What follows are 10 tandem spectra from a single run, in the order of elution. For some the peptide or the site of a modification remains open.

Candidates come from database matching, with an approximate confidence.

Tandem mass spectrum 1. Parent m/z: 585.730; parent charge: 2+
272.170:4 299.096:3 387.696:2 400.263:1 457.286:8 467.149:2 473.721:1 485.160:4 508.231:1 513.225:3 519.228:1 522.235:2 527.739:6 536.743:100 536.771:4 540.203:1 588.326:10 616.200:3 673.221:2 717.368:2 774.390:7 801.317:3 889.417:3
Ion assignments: y2 = 272.170; b4-H3PO4 = 299.096; y7^2 = 387.696; y3 = 400.263; y4 = 457.286; y9^2 = 473.721; b6-H3PO4 = 485.160; y10-H3PO4^2 = 508.231; p-H3PO4^2 = 536.743; y5 = 588.326; b7-H3PO4 = 616.200; b8-H3PO4 = 673.221; y6 = 717.368; y7 = 774.390; b9-H3PO4 = 801.317; y8 = 889.417
Best hit: GS[Phospho]GDGEMGKPR
Reliability: 99%

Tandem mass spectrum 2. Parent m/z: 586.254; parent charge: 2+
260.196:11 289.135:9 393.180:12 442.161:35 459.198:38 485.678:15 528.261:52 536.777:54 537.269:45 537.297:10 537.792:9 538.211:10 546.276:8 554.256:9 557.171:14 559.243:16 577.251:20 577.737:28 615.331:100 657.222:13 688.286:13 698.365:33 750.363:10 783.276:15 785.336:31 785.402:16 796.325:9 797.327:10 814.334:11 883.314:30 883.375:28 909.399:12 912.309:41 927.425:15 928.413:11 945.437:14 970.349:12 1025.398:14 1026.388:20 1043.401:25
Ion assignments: y2 = 260.196; b2 = 289.135; b4-H3PO4 = 459.198; p-H3PO4^2 = 537.269; b4 = 557.171; p-H2O^2 = 577.251; p-NH3^2 = 577.737; y5 = 615.331; y6-H3PO4 = 698.365; b6 = 783.276; y7-H3PO4 = 785.402; b7-H3PO4 = 814.334; y7 = 883.375; b7 = 912.309; b8-H3PO4 = 927.425; y8-H3PO4 = 945.437; b8 = 1025.398; y8-NH3 = 1026.388; y8 = 1043.401
Best hit: KC[Carbamidomethyl]ST[Phospho]PEEIK
Reliability: 85%
Runners-up: KC[Carbamidomethyl]S[Phospho]TPEEIK (prob. 15%)
Too few site-determining ions to place the modification firmly.

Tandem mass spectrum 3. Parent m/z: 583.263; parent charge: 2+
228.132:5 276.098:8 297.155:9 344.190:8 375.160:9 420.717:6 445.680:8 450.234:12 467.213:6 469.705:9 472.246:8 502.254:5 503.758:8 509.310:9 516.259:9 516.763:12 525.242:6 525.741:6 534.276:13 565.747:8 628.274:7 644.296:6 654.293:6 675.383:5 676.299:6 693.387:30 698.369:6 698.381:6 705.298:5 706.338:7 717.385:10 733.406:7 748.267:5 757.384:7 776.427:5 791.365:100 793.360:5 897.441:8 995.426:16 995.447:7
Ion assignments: b3 = 228.132; y8-H3PO4^2 = 420.717; y8^2 = 469.705; y5-H3PO4 = 509.310; p-H3PO4^2 = 534.276; y6-H2O = 676.299; y7-H3PO4 = 693.387; y7 = 791.365; y9-H3PO4 = 897.441; y9 = 995.426
Best hit: AVGM[Oxidation]PSPVS[Phospho]PK
Reliability: 75%
Runners-up: AVGM[Oxidation]PS[Phospho]PVSPK (prob. 15%)
Too few site-determining ions to place the modification firmly.

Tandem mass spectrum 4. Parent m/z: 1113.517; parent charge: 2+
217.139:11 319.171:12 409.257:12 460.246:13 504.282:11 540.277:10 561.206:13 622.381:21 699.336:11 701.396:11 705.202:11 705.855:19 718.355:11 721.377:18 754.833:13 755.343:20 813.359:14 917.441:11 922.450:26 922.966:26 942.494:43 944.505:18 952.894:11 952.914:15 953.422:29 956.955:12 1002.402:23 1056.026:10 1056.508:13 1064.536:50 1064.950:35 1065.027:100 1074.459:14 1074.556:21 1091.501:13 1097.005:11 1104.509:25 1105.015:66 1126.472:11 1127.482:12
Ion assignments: y4 = 460.246; b6-H3PO4 = 540.277; y6 = 701.396; y19^2 = 922.450; y9 = 942.494; y20-H3PO4^2 = 956.955; p-H3PO4^2 = 1064.536; p-H2O^2 = 1104.509; p-NH3^2 = 1105.015; b11 = 1126.472; b11 13C = 1127.482
Best hit: SKS[Phospho]PASTSSVNGTPGSQLSTPR
Reliability: 50%
Runners-up: S[Phospho]KSPASTSSVNGTPGSQLSTPR (prob. 15%); SKSPASTSS[Phospho]VNGTPGSQLSTPR (prob. 5%); SKSPAS[Phospho]TSSVNGTPGSQLSTPR (prob. 5%)
Too few site-determining ions to place the modification firmly.

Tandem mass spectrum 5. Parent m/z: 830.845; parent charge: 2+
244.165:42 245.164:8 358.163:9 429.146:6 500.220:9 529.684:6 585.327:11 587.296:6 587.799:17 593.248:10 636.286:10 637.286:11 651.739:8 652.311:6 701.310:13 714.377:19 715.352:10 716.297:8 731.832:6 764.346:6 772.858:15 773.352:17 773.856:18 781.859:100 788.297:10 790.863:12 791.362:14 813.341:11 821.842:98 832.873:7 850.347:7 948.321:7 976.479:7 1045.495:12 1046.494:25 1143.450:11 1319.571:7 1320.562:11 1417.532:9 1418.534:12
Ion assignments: y2 = 244.165; b4-H2O = 500.220; b8-H2O^2 = 529.684; y5 = 585.327; y10-H3PO4^2 = 587.296; y10^2 = 636.286; y6 = 714.377; p-H3PO4^2 = 781.859; p-H2O^2 = 821.842; y8 = 976.479; y9-H3PO4 = 1045.495; b11-H3PO4 = 1319.571; b11-H3PO4 13C = 1320.562; b11 = 1417.532; b11 13C = 1418.534
Best hit: EMEKS[Phospho]FDEQNVPK
Reliability: 99%

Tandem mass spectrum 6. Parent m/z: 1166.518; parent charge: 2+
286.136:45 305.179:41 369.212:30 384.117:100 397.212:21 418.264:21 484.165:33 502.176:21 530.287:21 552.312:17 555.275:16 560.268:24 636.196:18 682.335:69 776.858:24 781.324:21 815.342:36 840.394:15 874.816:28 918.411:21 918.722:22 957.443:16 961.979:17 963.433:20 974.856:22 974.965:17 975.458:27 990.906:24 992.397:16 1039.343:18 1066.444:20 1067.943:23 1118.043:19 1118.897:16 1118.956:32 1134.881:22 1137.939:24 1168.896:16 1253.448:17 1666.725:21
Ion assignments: y3-H3PO4 = 286.136; y3 = 384.117; b6 = 552.312; y7-H3PO4 = 682.335; b16^2 = 776.858; b19^2 = 918.411; b20^2 = 974.965; y10 = 1066.444
Best hit: APAPSKPGESQESQGTPGELPS[Phospho]T
Reliability: 55%
Runners-up: APAPSKPGESQESQGTPGELPST[Phospho] (prob. 35%)
Too few site-determining ions to place the modification firmly.

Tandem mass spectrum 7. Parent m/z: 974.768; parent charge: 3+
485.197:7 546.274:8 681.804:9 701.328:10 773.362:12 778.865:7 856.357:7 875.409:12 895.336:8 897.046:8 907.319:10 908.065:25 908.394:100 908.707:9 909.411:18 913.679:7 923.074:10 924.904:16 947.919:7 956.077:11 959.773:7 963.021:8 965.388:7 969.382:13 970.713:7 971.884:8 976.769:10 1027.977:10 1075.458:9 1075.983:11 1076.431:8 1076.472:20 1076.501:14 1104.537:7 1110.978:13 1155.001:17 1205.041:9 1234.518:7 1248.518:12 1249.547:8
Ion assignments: b8 = 773.362; y18^2 = 947.919; y21^2 = 1075.458; y22^2 = 1110.978; y24^2 = 1205.041; y25^2 = 1248.518
Best hit: SLPESTSAPASGPSDGS[Phospho]PQPC[Carbamidomethyl]THPPGPVK
Reliability: 30%
Runners-up: SLPESTSAPASGPSDGSPQPC[Carbamidomethyl]T[Phospho]HPPGPVK (prob. 20%); SLPESTSAPASGPS[Phospho]DGSPQPC[Carbamidomethyl]THPPGPVK (prob. 5%)
Too few site-determining ions to place the modification firmly.

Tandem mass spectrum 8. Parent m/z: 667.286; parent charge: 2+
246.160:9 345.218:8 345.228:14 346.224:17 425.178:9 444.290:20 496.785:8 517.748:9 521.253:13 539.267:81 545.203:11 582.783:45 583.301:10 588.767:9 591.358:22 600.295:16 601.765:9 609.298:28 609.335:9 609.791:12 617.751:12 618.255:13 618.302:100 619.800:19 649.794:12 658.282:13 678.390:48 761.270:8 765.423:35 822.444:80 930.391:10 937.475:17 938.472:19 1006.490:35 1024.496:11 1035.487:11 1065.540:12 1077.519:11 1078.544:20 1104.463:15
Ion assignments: y2 = 246.160; y3 = 345.228; y4 = 444.290; y11-H3PO4^2 = 539.267; y12-H3PO4^2 = 582.783; y5 = 591.358; p-H3PO4^2 = 618.302; p-H2O^2 = 658.282; y6 = 678.390; y7 = 765.423; y8 = 822.444; y9 = 937.475; y9 13C = 938.472; y10-H3PO4 = 1006.490; y11-H3PO4 = 1077.519; y10 = 1104.463
Best hit: ASAS[Phospho]DGSSFVVAR
Reliability: 98%

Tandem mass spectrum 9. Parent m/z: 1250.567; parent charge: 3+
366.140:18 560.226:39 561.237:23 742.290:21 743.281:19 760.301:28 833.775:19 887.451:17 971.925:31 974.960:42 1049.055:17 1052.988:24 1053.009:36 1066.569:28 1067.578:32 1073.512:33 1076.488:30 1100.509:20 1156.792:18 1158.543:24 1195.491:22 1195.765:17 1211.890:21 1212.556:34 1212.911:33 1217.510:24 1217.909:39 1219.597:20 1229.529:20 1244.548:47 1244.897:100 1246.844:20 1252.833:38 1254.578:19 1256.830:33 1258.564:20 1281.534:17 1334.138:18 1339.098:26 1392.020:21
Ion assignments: b5 = 560.226; b7-H2O = 742.290; b7-NH3 = 743.281; b7 = 760.301; b10 = 1073.512; y20^2 = 1158.543; p-H3PO4^3 = 1217.909; p-H2O^3 = 1244.548; p-NH3^3 = 1244.897; y23^2 = 1339.098
Best hit: ESQNTAEIISPPS[Phospho]PDRPPHSQTSGSC[Carbamidomethyl]YYHVISK
Reliability: 50%

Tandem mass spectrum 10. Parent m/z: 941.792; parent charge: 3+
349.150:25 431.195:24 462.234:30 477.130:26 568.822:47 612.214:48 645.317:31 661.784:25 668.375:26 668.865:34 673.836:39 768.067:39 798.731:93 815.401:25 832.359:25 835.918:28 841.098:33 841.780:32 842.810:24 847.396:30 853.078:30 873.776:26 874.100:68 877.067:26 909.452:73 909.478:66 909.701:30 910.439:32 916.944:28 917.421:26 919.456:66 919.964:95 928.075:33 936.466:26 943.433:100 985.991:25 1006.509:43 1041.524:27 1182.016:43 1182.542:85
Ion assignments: b4 = 431.195; y12^2 = 673.836; y17^2 = 919.456; y17^2 13C = 919.964
Best hit: GFPEPSQATAPPPTVPTRPS[Phospho]PGAIQSR
Reliability: 40%
Runners-up: GFPEPSQATAPPPTVPTRPSPGAIQS[Phospho]R (prob. 15%)
Too few site-determining ions to place the modification firmly.

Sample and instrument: The origin of the sample is Homo sapiens. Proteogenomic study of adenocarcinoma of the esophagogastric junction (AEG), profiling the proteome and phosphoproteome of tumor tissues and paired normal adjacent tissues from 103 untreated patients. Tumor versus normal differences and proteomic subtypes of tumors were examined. The proteins had been digested by trypsin. MS instrument: autoflex.